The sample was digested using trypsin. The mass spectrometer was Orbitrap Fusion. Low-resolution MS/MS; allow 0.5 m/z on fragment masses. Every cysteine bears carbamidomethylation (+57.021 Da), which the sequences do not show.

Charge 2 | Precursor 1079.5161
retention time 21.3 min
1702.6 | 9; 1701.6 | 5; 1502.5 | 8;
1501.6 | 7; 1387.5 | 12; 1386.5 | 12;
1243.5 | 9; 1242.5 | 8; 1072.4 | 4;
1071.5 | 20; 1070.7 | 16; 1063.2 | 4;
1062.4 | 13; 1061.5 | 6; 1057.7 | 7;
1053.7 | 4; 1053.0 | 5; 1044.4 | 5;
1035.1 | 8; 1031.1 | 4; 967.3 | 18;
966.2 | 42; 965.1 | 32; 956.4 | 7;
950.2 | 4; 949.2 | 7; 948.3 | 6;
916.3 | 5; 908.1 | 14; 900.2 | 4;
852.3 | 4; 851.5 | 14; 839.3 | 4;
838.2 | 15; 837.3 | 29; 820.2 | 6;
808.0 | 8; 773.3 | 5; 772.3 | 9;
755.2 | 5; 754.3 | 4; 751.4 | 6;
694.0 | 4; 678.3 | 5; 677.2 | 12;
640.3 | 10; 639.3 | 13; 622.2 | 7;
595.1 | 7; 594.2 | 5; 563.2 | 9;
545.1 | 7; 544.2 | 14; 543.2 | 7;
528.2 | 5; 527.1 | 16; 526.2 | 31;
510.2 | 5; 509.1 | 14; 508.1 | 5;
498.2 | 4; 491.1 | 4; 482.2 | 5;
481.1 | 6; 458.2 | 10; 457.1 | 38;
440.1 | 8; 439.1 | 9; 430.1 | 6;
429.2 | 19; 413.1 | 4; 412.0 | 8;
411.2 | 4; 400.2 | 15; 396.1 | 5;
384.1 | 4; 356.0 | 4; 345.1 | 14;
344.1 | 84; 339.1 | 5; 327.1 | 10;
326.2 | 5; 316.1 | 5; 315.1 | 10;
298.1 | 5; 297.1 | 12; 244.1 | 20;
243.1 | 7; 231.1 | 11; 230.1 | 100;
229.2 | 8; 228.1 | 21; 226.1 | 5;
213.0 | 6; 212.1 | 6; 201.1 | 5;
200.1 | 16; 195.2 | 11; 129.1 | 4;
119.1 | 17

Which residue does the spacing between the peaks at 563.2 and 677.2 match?
For a gap of 114.0, the match is asparagine (N), with residue mass 114.0.

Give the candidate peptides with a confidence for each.
TQNLSIDGSYLECNYRPK (secure, 99%)

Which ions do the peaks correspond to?
129.1 (y(1)-H2O) | 212.1 (b(2)-H2O) | 226.1 (y(2)-H2O) | 230.1 (b(2)) | 244.1 (y(2)) | 326.2 (b(3)-H2O) | 327.1 (b(3)-NH3) | 344.1 (b(3)) | 400.2 (y(3)) | 429.2 (a(4)) | 439.1 (b(4)-H2O) | 457.1 (b(4)) | 458.2 (b(4) isotope) | 526.2 (b(5)-H2O) | 544.2 (b(5)) | 545.1 (b(5) isotope) | 563.2 (y(4)) | 639.3 (b(6)-H2O) | 677.2 (y(5)) | 678.3 (y(5) isotope) | 751.4 (y(12)^2) | 754.3 (b(7)-H2O) | 755.2 (b(7)-NH3) | 772.3 (b(7)) | 773.3 (b(7) isotope) | 808.0 (y(13)^2) | 820.2 (y(6)-NH3) | 837.3 (y(6)) | 838.2 (y(6) isotope) | 851.5 (y(14)^2) | 908.1 (y(15)^2) | 916.3 (b(9)) | 948.3 (y(7)-H2O) | 965.1 (y(16)^2) | 966.2 (y(7)) | 967.3 (y(7) isotope) | 1062.4 (b(10)-NH3 or y(8)-NH3) | 1070.7 (precursor-H2O^2) | 1071.5 (precursor-NH3^2) | 1242.5 (y(9)) | 1386.5 (y(11)) | 1387.5 (y(11) isotope) | 1501.6 (y(12)) | 1701.6 (y(14))